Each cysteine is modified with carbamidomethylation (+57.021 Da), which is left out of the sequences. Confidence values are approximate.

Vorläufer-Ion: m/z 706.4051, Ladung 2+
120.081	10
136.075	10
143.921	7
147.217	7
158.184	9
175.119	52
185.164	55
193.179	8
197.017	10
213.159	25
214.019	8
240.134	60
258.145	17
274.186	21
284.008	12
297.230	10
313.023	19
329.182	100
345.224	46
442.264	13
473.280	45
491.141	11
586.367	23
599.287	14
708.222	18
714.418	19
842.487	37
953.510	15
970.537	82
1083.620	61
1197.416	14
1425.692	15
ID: [+43.0058]-TLALQQQLQAVR
Confidence: 99%
Modifications: carbamylation on the N-terminus
Elemental formula: C60H106N20O19
Monoisotopic mass: 1410.7943 Da
Source protein: SWI/SNF-related matrix-associated actin-dependent regulator of chromatin subfamily E member 1-related (HMG20B, Q9P0W2)
Position in protein: 245-256
Taxon: Homo sapiens
Observed mass: 1410.796 Da
Order taken from the database: T1-L2
Peak identities:
| m/z | ion |
|---|---|
| 175.119 | y1 |
| 240.134 | b2-H2O |
| 258.145 | b2 |
| 274.186 | y2 |
| 329.182 | b3 |
| 345.224 | y3 |
| 442.264 | b4 |
| 473.280 | y4 |
| 586.367 | y5 |
| 714.418 | y6 |
| 842.487 | y7 |
| 953.510 | y8-NH3 |
| 970.537 | y8 |
| 1083.620 | y9 |

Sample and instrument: This one is from Homo sapiens. The digest was prepared with trypsin. Fragmentation | HCD.